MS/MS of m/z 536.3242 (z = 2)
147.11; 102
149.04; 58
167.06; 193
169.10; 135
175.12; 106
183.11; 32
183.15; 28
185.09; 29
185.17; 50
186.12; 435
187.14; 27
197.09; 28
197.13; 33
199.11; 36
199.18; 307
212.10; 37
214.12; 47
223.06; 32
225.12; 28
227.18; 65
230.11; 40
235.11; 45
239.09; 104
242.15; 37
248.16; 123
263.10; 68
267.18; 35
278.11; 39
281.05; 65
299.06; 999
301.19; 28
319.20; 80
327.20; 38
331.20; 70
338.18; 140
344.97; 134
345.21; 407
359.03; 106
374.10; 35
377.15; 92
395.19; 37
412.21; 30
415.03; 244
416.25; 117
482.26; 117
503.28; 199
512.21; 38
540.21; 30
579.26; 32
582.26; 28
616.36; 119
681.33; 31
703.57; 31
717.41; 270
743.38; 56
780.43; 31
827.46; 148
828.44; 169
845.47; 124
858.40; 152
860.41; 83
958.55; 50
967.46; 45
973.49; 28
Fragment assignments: 147.11 y1, 248.16 y2, 345.21 y3, 416.25 y4, 503.28 y5, 616.36 y6, 717.41 y7, 845.47 y8, 958.55 y9, 227.18 b2, 327.20 y3-H2O, 827.46 y8-H2O, 828.44 y8-NH3, 199.18 a2
Suggested sequence: ILQTLSAPTK [0.99]
Mods: none; Formula: C48H86N12O15; Backbone bonds with an ion: 9 of 9; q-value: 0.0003; Protein match: PAX-interacting protein 1 (PAXIP1, Q6ZW49); Residues: 359-368; Taxon: Homo sapiens; Precursor neutral mass: 1070.634 Da; Order taken from the database: none

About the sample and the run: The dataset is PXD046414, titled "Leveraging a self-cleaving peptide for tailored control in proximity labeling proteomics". Source organism: Homo sapiens. Proteins were cut into peptides with trypsin. The mass spectrometer used for acquisition was Q Exactive HF. The software merged each recognised isotope cluster into one peak at charge 1.